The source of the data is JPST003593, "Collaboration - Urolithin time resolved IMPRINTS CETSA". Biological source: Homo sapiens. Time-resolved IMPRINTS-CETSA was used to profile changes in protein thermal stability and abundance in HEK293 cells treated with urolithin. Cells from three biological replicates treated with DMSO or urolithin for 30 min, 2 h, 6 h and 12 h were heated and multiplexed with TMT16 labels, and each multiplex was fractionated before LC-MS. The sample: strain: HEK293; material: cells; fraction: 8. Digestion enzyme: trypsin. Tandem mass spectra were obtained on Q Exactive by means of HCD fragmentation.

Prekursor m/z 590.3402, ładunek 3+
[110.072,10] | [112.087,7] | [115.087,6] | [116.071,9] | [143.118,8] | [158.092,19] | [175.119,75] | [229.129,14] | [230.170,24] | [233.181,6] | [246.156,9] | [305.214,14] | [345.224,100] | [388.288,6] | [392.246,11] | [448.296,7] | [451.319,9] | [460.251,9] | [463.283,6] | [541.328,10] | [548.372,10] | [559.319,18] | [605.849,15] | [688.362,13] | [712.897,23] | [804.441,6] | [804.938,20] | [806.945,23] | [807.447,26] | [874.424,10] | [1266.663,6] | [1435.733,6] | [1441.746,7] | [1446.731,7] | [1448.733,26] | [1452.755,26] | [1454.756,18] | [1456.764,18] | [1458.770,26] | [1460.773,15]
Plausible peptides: {"(+304.21)-SAK(+304.21)GEEVDVAR": "99%"}
Calculated monoisotopic mass: 1767.9976 Da; Precursor error: +0.7 ppm; Organism: Homo sapiens
Explained peaks: 112.09 is R-NH3 immonium; 158.09 is y1-NH3; 175.12 is y1; 229.13 is y2-NH3; 246.16 is y2; 305.21 is whole tag; 345.22 is y3; 392.25 is b1; 448.30 is b3^2; 460.25 is y4; 463.28 is b2; 541.33 is b5^2; 559.32 is y5; 605.85 is b6^2; 688.36 is y6; 712.90 is b8^2; 874.42 is y8